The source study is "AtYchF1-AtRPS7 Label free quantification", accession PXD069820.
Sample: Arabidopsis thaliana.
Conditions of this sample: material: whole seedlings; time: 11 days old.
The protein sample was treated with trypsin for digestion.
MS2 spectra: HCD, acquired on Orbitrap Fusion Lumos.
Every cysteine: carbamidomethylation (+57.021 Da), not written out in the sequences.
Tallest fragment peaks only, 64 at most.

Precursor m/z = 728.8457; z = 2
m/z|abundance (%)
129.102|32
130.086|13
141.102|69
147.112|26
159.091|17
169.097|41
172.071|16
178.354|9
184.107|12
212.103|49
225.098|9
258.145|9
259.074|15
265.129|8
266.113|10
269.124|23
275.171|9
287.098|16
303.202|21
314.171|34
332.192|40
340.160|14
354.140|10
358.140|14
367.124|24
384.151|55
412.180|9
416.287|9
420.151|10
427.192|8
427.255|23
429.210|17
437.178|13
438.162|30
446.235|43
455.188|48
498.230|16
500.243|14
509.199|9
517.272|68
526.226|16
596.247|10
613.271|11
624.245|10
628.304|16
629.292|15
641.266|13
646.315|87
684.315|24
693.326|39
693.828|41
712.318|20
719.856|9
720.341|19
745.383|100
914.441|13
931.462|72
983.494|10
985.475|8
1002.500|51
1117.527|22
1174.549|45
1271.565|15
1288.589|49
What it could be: {"APNGDAWVEANGQK": "almost certain"}
Formula: C62H93N19O22
Calculated mass: 1455.6743 Da
Precursor mass error: +1.8 ppm
Intensity explained: 83%
Bond coverage: 13 of 13
Peak assignments: 147.112 -> y1, 275.171 -> y2, 332.192 -> y3, 446.235 -> y4, 517.272 -> y5, 646.315 -> y6, 745.383 -> y7, 931.462 -> y8, 1002.500 -> y9, 1117.527 -> y10, 1174.549 -> y11, 1288.589 -> y12, 693.326 -> y13(2+), 169.097 -> b2, 340.160 -> b4, 455.188 -> b5, 526.226 -> b6, 129.102 -> y1-18, 130.086 -> y1-17, 258.145 -> y2-17, 429.210 -> y4-17, 500.243 -> y5-17, 628.304 -> y6-18, 629.292 -> y6-17, 914.441 -> y8-17, 985.475 -> y9-17, 1271.565 -> y12-17, 684.315 -> y13-18(2+), 265.129 -> b3-18, 266.113 -> b3-17, 437.178 -> b5-18, 438.162 -> b5-17, 509.199 -> b6-17, 141.102 -> a2, 427.192 -> a5, 498.230 -> a6, 172.071 -> int. NG, 184.107 -> int. PN-28, 212.103 -> int. PN, 269.124 -> int. PNG, 287.098 -> int. NGD, 384.151 -> int. PNGD, 641.266 -> int. PNGDAW, 159.091 -> immonium W, 693.828 -> y13(2+) M+1